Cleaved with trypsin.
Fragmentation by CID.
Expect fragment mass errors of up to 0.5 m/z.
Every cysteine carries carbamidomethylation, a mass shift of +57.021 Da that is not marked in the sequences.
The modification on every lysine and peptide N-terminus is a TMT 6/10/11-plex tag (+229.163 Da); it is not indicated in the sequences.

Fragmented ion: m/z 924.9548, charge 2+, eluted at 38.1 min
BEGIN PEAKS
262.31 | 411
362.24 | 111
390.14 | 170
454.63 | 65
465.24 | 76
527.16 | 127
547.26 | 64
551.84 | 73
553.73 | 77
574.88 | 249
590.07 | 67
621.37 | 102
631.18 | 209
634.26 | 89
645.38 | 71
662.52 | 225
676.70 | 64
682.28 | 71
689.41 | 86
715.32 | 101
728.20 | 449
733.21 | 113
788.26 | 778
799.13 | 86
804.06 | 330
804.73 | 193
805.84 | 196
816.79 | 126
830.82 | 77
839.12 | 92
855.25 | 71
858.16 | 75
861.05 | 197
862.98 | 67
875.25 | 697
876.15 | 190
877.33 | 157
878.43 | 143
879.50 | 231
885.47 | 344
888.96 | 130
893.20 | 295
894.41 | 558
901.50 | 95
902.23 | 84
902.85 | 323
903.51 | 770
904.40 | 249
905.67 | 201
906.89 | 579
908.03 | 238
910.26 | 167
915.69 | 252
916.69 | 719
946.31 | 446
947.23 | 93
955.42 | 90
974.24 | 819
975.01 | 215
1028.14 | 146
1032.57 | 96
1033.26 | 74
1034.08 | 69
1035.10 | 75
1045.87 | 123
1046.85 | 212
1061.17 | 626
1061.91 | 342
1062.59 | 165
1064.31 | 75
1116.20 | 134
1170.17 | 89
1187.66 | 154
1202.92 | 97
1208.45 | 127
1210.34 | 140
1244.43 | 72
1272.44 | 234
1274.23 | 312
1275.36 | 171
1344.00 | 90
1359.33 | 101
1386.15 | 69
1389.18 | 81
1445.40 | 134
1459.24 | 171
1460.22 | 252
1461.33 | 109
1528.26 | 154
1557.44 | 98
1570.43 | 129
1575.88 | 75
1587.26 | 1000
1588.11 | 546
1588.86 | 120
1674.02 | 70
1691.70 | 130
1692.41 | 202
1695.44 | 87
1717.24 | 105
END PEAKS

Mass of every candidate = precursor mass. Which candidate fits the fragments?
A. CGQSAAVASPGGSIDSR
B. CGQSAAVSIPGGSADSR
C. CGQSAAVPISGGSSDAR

CGQSAAVASPGGSIDSR, option A.

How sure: very strong, 99%
Peak annotations:
974.24: b8
788.26: y8
903.51: b7
916.69: precursor-NH3^2
875.25: y9
1061.17: b9
946.31: y10
885.47: b7-H2O
804.06: b6
1274.23: y14
915.69: precursor-H2O^2
574.88: b3
904.40: b7 M+1
1272.44: b12
876.15: y9 M+1
1275.36: y14 M+1
390.14: b1
1116.20: y12
733.21: b5
362.24: a1
1359.33: b13
715.32: b5-H2O
947.23: y10 M+1
634.26: y6
858.16: y9-NH3
1033.26: a9
1244.43: a12
645.38: b4-NH3
547.26: a3